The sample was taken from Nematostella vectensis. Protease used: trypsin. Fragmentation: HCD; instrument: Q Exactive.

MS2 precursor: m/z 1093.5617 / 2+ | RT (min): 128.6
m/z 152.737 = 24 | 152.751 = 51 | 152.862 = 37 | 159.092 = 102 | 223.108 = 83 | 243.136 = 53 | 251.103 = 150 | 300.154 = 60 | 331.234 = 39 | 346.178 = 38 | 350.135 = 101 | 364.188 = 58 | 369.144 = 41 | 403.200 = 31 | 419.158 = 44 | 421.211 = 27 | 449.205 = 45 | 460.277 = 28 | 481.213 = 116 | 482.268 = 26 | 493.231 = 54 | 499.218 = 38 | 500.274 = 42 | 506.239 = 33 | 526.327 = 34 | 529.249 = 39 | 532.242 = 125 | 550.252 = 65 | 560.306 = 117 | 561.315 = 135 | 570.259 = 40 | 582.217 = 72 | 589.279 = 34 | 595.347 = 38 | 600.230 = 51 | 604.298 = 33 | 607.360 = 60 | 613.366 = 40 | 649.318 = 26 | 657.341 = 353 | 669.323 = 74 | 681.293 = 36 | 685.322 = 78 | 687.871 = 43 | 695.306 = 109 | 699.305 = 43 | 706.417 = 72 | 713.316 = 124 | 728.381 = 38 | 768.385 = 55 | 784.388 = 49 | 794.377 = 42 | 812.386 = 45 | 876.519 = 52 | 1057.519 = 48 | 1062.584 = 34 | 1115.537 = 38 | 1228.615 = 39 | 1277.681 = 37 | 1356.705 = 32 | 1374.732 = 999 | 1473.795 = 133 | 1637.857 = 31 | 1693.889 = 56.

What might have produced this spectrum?
SYIEGYVPSQADAVVFEALK
Match confidence: 99%

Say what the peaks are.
[(331.23, "y3"), (460.28, "y4"), (706.42, "y6"), (876.52, "y8"), (1062.58, "y10"), (1277.68, "y12"), (1374.73, "y13"), (687.87, "y13²⁺"), (1473.80, "y14"), (1693.89, "y16"), (251.10, "b2"), (364.19, "b3"), (493.23, "b4"), (550.25, "b5"), (713.32, "b6"), (812.39, "b7"), (1356.71, "y13-H2O"), (346.18, "b3-H2O"), (532.24, "b5-H2O"), (695.31, "b6-H2O"), (794.38, "b7-H2O"), (223.11, "a2"), (685.32, "a6"), (784.39, "a7"), (243.14, "internal IE"), (300.15, "internal IEG"), (350.14, "internal EGY"), (449.21, "internal EGYV"), (499.22, "internal PSQAD")]

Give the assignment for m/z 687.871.
The peak at m/z 687.871 comes from y13²⁺, that is, the last 13 residues (PSQADAVVFEALK), charge 2+.

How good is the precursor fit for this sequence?
The calculated m/z comes out at 1093.5544, for an error of +6.7 ppm.